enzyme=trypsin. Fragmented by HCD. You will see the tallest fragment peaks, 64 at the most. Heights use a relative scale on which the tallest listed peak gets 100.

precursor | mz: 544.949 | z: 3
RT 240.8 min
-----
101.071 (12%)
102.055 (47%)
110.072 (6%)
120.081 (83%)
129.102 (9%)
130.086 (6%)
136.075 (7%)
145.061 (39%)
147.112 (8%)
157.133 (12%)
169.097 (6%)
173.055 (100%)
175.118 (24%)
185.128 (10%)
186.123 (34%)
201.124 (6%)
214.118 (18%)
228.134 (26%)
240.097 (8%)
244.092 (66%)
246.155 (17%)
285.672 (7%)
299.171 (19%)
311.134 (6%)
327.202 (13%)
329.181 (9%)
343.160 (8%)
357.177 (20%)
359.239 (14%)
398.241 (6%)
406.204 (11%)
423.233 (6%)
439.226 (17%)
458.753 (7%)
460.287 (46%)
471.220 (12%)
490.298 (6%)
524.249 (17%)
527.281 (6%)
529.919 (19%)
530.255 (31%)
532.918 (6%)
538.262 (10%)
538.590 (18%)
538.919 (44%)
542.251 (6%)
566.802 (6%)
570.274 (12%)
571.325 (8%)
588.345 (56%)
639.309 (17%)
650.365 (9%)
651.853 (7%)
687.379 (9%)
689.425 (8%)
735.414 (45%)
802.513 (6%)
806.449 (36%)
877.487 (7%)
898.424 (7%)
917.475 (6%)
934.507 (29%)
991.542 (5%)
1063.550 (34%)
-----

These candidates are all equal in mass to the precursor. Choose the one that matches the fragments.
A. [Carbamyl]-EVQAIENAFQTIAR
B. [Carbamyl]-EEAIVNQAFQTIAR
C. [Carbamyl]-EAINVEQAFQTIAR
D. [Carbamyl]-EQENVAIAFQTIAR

The answer is [Carbamyl]-EAINVEQAFQTIAR, option C.

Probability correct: 99%
Fragment matches:
immonium Q: 101.071
immonium E: 102.055
immonium F: 120.081
a1: 145.061
internal AI-CO: 157.133
b1: 173.055
y1: 175.118
internal AI: 185.128
internal NV-CO: 186.123
internal NV: 214.118
internal IN: 228.134
b2: 244.092
y2: 246.155
y5-H2O++: 285.672
internal AIN: 299.171
internal INV: 327.202
a3: 329.181
internal NVE: 343.160
b3: 357.177
y3: 359.239
internal AINV: 398.241
y8-H2O++: 458.753
y4: 460.287
b4: 471.220
y5: 588.345
y6: 735.414
y7: 806.449
b8: 898.424
y8-NH3: 917.475
y8: 934.507
y9: 1063.550